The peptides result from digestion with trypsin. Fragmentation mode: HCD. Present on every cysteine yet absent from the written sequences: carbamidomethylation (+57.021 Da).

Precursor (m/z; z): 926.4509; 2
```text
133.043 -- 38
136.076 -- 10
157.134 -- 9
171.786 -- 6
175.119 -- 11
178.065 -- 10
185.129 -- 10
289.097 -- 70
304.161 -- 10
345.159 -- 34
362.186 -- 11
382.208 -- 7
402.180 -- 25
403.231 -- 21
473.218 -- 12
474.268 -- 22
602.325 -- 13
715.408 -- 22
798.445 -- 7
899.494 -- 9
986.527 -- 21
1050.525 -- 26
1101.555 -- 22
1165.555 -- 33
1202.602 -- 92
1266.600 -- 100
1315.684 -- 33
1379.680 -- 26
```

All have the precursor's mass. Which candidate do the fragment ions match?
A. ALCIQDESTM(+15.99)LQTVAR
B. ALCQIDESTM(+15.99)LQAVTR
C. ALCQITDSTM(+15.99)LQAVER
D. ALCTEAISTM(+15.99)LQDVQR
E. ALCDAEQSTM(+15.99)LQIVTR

C, that is, ALCQITDSTM(+15.99)LQAVER.

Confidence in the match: very high, 99%
Peak annotations:
175.12,y1 +R
304.16,y2 +E
403.23,y3 +V
474.27,y4 +A
602.33,y5 +Q
715.41,y6 +L
1050.53,y9 +STM(+15.99)
1165.56,y10 +D
1266.60,y11 +T
1379.68,y12 +I
185.13,b2 +AL
345.16,b3 +C
473.22,b4 +Q
798.45,y7-CH4SO
899.49,y8-CH4SO
986.53,y9-CH4SO
1101.56,y10-CH4SO
1202.60,y11-CH4SO
1315.68,y12-CH4SO
157.13,a2
289.10,int(CQ)
402.18,int(LCQ)
133.04,immonium C(cam)